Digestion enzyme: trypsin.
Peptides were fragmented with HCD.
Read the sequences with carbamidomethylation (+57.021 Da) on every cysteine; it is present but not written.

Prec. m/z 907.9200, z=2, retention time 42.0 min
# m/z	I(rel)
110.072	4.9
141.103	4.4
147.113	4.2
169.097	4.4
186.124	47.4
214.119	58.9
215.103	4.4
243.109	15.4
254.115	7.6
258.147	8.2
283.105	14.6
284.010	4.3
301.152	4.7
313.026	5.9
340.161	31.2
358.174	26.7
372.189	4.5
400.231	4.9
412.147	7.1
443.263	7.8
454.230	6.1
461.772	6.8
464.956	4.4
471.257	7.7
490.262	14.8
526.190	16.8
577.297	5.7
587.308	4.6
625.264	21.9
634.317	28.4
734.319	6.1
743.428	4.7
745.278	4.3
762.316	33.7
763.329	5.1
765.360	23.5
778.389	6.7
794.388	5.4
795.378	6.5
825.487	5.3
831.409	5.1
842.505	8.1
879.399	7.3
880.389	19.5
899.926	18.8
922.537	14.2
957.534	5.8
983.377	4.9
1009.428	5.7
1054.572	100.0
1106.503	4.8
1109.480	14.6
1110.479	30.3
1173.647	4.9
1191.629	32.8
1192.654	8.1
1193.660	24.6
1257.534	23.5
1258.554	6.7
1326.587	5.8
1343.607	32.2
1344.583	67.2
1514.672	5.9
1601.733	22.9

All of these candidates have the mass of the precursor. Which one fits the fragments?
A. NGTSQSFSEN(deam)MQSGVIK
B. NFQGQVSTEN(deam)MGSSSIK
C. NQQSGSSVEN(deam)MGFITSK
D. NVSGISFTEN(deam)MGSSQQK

D; NVSGISFTEN(deam)MGSSQQK.

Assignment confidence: 0.99
Fragment ions: 147.11 (y1) | 186.12 (a2) | 214.12 (b2) | 258.15 (y2-NH3) | 301.15 (b3) | 340.16 (b4-H2O) | 358.17 (b4) | 443.26 (a5) | 454.23 (b5-NH3) | 471.26 (b5) | 490.26 (y4) | 577.30 (y5) | 634.32 (y6) | 765.36 (y7) | 880.39 (y8) | 1009.43 (y9) | 1110.48 (y10) | 1257.53 (y11) | 1326.59 (y12-H2O) | 1344.58 (y12) | 1514.67 (y14) | 1601.73 (y15)